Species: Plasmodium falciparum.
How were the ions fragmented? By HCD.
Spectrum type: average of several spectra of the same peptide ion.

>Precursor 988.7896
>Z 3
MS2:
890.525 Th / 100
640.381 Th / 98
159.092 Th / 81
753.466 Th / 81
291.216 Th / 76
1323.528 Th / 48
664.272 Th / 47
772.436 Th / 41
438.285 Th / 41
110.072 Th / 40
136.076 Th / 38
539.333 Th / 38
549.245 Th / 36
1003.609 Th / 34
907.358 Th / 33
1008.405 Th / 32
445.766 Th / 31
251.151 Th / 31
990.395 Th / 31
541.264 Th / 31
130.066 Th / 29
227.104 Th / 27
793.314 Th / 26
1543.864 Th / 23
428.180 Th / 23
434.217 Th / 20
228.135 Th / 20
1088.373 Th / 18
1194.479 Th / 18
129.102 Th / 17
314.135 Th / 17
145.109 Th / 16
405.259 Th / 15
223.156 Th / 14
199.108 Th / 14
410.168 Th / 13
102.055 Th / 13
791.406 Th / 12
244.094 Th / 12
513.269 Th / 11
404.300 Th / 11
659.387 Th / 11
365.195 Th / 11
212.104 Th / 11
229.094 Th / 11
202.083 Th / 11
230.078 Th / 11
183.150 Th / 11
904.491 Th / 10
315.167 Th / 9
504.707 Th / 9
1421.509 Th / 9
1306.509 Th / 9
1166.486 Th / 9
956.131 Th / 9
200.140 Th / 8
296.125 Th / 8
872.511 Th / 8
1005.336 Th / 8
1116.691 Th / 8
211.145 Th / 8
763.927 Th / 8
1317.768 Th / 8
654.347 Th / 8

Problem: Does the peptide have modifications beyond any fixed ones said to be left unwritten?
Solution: Yep: an iTRAQ 4-plex tag on the N-terminus, phosphorylation on S3 and an iTRAQ 4-plex tag on K22.

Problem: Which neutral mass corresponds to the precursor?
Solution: That works out to 2963.347 Da: (m/z − 1.00728) × 3.

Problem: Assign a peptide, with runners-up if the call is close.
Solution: (itraq4)-GYS(ph)DDENTWEPESNLIHLTTFK(itraq4)
Certainty: 99%
Runners-up: none found

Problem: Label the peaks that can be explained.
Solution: 890.525 (y6); 640.381 (y4); 159.092 (imm. W); 753.466 (y5); 291.216 (y1); 1323.528 (b10-H3PO4); 664.272 (b5-H3PO4); 772.436 (y12++); 438.285 (y2); 110.072 (imm. H); 136.076 (imm. Y); 539.333 (y3); 549.245 (b4-H3PO4); 1003.609 (y7); 907.358 (b7-H3PO4); 1008.405 (b8-H3PO4); 445.766 (y6++); 251.151 (internal IH); 541.264 (internal PESNL); 227.104 (internal EP); 793.314 (b6-H3PO4); 1543.864 (y12); 428.180 (internal PESN); 434.217 (b3-H3PO4); 228.135 (internal NL); 1088.373 (b8-H2O); 1194.479 (b9-H3PO4); 314.135 (internal PES); 145.109 (cleaved tag); 223.156 (internal IH-CO); 199.108 (internal EP-CO); 102.055 (imm. E); 244.094 (internal EN); 659.387 (y10++); 365.195 (b2); 202.083 (internal SN); 315.167 (internal SNL); 1421.509 (b10); 956.131 (precursor-H3PO4+++); 200.140 (internal NL-CO); 296.125 (internal PES-H2O); 872.511 (y6-H2O); 1005.336 (b7); 1116.691 (y8); 763.927 (y12-NH3++); 1317.768 (y10); 654.347 (internal PESNLI)